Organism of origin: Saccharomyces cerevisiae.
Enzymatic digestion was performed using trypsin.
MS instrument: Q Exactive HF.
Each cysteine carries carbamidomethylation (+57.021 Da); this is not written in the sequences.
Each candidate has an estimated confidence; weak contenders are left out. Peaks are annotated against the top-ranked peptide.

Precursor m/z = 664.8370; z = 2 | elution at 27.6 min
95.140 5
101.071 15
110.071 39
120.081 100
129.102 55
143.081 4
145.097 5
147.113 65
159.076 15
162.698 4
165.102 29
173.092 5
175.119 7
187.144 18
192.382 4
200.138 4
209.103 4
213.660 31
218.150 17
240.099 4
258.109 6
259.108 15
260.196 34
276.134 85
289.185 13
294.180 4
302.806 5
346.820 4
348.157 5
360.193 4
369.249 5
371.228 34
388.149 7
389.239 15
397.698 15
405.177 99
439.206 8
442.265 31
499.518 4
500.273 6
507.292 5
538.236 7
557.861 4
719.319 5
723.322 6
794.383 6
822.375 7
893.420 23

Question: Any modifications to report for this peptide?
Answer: None.

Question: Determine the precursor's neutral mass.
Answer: 1327.659 Da, calculated as (m/z − 1.00728) × 2.

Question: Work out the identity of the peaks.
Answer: 147.113 [y1], 218.150 [y2], 289.185 [y3], 507.292 [y5], 500.273 [y10++], 159.076 [b2], 538.236 [b6], 723.322 [b8], 822.375 [b9], 893.420 [b10], 129.102 [y1-H2O], 200.138 [y2-H2O], 101.071 [immonium Q], 110.071 [immonium H], 120.081 [immonium F]

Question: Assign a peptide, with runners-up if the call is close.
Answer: SAGNHAQGVAFAAK
Estimated confidence: high
Close rivals: none in contention

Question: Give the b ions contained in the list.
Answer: b2, b6, b8, b9 and b10.